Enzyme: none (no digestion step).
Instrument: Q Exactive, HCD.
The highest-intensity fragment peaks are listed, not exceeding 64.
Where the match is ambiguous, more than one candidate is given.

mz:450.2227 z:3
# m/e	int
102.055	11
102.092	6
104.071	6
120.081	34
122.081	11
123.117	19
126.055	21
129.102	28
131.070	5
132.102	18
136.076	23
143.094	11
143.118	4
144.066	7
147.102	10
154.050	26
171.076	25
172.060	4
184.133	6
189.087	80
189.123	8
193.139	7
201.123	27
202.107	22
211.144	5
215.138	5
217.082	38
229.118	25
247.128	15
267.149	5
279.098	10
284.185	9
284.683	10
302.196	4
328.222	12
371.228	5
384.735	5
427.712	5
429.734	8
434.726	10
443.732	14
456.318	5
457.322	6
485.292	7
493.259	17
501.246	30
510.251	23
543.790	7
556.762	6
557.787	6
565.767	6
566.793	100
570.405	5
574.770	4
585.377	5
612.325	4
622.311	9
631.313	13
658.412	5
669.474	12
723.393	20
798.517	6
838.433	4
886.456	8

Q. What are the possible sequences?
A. SEFFRSGKYDL
Reliability: high
Runners-up: n/a

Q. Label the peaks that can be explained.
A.
y_1 132.102
y_2 247.128
y_8++ 493.259
y_9++ 566.793
y_10++ 631.313
b_2 217.082
y_2-H2O 229.118
y_9-H2O++ 557.787
y_10-H2O++ 622.311
a_2 189.087
int. YD 279.098
imm(E) 102.055
imm(F) 120.081
imm(Y) 136.076

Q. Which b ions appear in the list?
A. b2.